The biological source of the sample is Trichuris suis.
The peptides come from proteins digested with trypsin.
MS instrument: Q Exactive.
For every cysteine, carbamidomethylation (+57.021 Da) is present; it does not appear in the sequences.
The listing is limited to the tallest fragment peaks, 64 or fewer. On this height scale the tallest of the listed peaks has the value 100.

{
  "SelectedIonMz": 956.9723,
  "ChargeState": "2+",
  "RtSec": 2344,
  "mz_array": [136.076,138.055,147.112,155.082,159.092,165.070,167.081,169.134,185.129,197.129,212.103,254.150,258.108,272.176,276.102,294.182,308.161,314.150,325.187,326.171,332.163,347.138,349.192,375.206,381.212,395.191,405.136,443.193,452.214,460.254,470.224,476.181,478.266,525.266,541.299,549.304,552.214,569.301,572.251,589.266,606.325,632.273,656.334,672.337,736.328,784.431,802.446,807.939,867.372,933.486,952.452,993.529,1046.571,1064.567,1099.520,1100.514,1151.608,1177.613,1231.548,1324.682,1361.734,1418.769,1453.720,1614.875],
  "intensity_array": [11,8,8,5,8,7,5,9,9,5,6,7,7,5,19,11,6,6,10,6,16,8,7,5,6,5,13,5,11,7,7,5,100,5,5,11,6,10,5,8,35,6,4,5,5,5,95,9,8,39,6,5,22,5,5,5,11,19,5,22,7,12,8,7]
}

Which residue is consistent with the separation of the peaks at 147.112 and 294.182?
The gap amounts to 147.070; the matching residue is phenylalanine (F) at residue mass 147.068.

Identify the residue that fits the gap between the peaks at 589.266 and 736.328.
The distance between the peaks is 147.062, which fits the residue mass of phenylalanine (F), 147.068.

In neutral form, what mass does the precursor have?
1911.930 Da. Working: subtract the proton mass 1.00728 from the m/z, then multiply by 2.

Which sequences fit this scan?
LAM(ox)QEFMLMPVGAPSFK
Match probability: 0.99

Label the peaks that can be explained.
  147.112 y1
  169.134 int PV-CO
  185.129 b2
  197.129 int PV
  254.150 int PVG
  258.108 int QE
  276.102 int M(ox)Q
  294.182 y2
  314.150 b3-H2O
  325.187 int PVGA
  332.163 b3
  347.138 int AM(ox)Q
  381.212 y3
  443.193 b4-NH3
  460.254 y4-H2O
  476.181 int AM(ox)QE
  478.266 y4
  525.266 b5-CH4SO
  549.304 y5
  552.214 int M(ox)QEF
  589.266 b5
  606.325 y6
  672.337 b6-CH4SO
  736.328 b6
  784.431 y8-H2O
  802.446 y8
  867.372 b7
  933.486 y9
  1046.571 y10
  1177.613 y11
  1324.682 y12
  1453.720 y13

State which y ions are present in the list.
y1, y2, y3, y4, y5, y6, y8, y9, y10, y11, y12 and y13.

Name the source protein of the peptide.
Enolase (M513_09564, A0A085LX43), residues 229 to 245 (other genes whose proteins hold it: 1).

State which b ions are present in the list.
b2, b3, b5, b6 and b7.

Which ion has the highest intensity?
Ion y4 is the peak at m/z 478.266: the last 4 residues (PSFK), charge 1+.